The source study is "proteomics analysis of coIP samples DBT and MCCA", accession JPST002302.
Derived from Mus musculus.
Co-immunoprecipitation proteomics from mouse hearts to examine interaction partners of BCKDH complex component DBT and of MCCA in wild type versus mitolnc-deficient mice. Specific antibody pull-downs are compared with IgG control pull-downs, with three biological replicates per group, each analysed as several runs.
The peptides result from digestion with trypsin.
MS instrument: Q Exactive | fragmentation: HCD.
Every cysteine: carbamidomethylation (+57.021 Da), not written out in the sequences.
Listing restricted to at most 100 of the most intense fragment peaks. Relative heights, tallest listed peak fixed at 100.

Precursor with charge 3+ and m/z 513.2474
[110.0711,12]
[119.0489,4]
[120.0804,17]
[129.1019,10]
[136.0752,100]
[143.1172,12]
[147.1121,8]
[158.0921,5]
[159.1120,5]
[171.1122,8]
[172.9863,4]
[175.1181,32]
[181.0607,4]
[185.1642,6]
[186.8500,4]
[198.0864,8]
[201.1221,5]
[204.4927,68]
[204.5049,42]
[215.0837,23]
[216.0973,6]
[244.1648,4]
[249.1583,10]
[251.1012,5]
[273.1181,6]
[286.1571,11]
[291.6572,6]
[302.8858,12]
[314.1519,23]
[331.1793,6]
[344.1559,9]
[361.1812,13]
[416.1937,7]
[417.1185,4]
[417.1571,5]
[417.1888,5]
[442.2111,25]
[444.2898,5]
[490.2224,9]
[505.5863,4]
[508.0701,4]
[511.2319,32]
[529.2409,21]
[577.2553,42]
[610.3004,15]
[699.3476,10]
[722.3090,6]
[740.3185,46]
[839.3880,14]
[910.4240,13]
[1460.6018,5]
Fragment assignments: Y immonium 136.0752, int(VA-28) 143.1172, y(1)-17 158.0921, int(VA) 171.1122, y(1) 175.1181, int(QS-18) 198.0864, b(2) 215.0837, int(QS) 216.0973, int(YS) 251.1012, y(2)-17 273.1181, a(3) 286.1571, b(3) 314.1519, y(3)-17 344.1559, y(3) 361.1812, b(4) 442.2111, y(4) 490.2224, b(5)-18 511.2319, b(5) 529.2409, y(5) 577.2553, b(6)-18 610.3004, b(7) 699.3476, y(6)-18 722.3090, y(6) 740.3185, y(7) 839.3880, y(8) 910.4240
Best match: [Delta:H(2)C(2)]-MGVQSVAVYSEADR
How sure: probable, 90%
Other possibilities: none in contention
Error: -2.5 ppm
Share of listed intensity explained: 65%
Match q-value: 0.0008
Organism: Mus musculus